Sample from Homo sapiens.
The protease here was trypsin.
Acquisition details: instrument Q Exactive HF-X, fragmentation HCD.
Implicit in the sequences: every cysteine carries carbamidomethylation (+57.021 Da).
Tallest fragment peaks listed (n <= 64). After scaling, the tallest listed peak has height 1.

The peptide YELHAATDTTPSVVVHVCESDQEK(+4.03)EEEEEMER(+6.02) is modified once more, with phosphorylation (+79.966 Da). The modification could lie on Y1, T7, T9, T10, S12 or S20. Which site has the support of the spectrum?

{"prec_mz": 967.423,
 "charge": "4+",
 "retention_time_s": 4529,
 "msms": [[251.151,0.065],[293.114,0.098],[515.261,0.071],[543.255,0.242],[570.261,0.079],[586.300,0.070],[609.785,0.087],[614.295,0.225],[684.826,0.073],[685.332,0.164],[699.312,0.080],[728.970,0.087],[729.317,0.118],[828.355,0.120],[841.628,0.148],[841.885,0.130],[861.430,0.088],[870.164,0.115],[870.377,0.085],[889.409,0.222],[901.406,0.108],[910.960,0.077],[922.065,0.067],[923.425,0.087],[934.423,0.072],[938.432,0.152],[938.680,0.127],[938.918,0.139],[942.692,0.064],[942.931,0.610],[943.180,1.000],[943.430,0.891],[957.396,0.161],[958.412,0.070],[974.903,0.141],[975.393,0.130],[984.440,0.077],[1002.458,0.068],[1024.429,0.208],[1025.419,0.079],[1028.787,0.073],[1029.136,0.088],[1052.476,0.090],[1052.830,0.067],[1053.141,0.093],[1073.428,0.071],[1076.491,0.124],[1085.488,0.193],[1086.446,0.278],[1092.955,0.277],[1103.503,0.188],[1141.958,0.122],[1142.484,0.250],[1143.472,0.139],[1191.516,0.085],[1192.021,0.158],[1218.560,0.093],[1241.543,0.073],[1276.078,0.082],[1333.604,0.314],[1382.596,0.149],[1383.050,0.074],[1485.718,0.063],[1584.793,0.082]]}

The site turns out to be S20: YELHAATDTTPSVVVHVCES(+79.97)DQEK(+4.03)EEEEEMER(+6.02). The ions b16++ at 861.430, y17++ at 1141.958 and b15 at 1584.793 fit S20 and not S12. Putting the modification on S20 matches b16++ at 861.430, b10 at 1103.503 and y17++ at 1141.958; putting it on T10 does not. The site that agrees with b16++ at 861.430, b10 at 1103.503 and y17++ at 1141.958 is S20 and not T9.

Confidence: 0.99
Fragment matches: 251.151 LH internal | 293.114 b2 | 515.261 a4 | 543.255 b4 | 570.261 y4 | 586.300 a5 | 609.785 y9++ | 614.295 b5 | 684.826 b13-H2O++ | 685.332 b6 | 699.312 y5 | 729.317 y11-H2O++ | 828.355 y6 | 861.430 b16++ | 901.406 b8 | 910.960 b17++ | 922.065 y22+++ | 942.931 p-H3PO4++++ | 943.180 p-H3PO4++++ isotope | 943.430 p-H3PO4++++ 2nd isotope | 957.396 y7 | 974.903 y15-H3PO4++ | 984.440 b9-H2O | 1002.458 b9 | 1024.429 y16-H3PO4++ | 1073.428 y16++ | 1085.488 b10-H2O | 1086.446 y8 | 1092.955 y17-H3PO4++ | 1103.503 b10 | 1141.958 y17++ | 1142.484 y18-H3PO4++ | 1192.021 y19-H3PO4++ | 1218.560 y9 | 1276.078 b23-H3PO4++ | 1333.604 y22-H3PO4++ | 1382.596 y22++ | 1485.718 b14 | 1584.793 b15